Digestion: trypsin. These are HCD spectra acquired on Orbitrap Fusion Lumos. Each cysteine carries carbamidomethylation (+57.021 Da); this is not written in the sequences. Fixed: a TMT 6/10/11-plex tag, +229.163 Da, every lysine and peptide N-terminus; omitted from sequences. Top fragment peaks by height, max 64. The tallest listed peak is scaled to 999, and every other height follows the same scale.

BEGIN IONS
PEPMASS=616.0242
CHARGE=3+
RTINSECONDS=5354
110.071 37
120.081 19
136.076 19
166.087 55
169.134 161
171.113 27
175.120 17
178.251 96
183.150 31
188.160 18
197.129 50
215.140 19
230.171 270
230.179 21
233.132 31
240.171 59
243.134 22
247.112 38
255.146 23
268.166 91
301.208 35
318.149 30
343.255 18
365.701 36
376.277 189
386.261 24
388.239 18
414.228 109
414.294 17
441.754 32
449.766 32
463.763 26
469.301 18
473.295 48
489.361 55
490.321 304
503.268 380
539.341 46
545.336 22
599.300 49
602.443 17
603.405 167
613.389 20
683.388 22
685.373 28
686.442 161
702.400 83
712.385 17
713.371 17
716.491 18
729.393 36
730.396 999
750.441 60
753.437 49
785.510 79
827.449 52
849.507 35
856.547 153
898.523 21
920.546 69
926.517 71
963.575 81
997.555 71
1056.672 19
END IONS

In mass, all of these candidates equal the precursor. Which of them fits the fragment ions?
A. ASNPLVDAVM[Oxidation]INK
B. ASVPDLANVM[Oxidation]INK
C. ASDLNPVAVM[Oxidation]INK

Choice C, ASDLNPVAVM[Oxidation]INK. Compare the matched b and y ions: 10 for A, 8 for B and 13 for C.

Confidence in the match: 99%
Labelled peaks:
- 169.134: int. PV-CO
- 171.113: int. VA
- 197.129: int. PV
- 230.171: intact tag
- 247.112: int. VM[Oxidation]
- 268.166: int. PVA
- 301.208: b1+
- 318.149: int. AVM[Oxidation]
- 376.277: y1+
- 388.239: b2+
- 473.295: y2-NH3+
- 490.321: y2+
- 503.268: b3+
- 603.405: y3+
- 686.442: y4-CH4SO+
- 702.400: a5+
- 712.385: b5-H2O+
- 713.371: b5-NH3+
- 730.396: b5+
- 750.441: y4+
- 785.510: y5-CH4SO+
- 827.449: b6+
- 849.507: y5+
- 856.547: y6-CH4SO+
- 898.523: a7+
- 920.546: y6+
- 926.517: b7+
- 997.555: b8+